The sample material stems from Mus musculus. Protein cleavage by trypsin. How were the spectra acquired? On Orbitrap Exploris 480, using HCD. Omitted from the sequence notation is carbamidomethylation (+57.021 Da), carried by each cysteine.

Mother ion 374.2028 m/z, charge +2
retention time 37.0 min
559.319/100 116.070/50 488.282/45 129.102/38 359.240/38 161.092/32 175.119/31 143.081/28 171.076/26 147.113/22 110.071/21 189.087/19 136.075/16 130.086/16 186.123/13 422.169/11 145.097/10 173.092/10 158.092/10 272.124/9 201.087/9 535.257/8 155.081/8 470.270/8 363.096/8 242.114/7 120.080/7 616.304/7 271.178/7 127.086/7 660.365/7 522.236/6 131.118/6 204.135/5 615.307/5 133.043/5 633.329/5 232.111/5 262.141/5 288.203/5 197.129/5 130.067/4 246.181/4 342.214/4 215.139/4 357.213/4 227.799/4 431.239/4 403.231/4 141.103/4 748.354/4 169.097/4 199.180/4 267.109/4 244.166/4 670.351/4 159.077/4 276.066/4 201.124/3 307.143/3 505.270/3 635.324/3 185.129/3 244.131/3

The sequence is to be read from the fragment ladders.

In neutral form, the 2+ precursor at m/z 374.2028 has a mass of 746.391 Da.

y ladder, starting at 19.018 for water plus a proton, read from the C-terminus:
y1 175.119: +156.101 = R
y2 288.203: +113.084 = L/I
y3 359.240: +71.037 = A
y4 488.282: +129.042 = E
y5 559.319: +71.037 = A
y6 660.365: +101.046 = T
From the end of the y ladder to the whole peptide (MH+): 87.03 = S

The peptide that matches is STAEALR, with a calculated mass of 746.392 Da. Caveat: nothing in these steps tells L from I.

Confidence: 99%
Fragment assignments:
y1 175.119
y2 288.203
y3 359.240
y4 488.282
y5 559.319
y6 660.365
b2 189.087
y1-NH3 158.092
y2-NH3 271.178
y3-NH3 342.214
y4-H2O 470.270
b2-H2O 171.076
b3-H2O 242.114
a2 161.092
int TA-CO 145.097
int TA-H2O 155.081
int TA 173.092
int AL 185.129
int AE 201.087
int AEA 272.124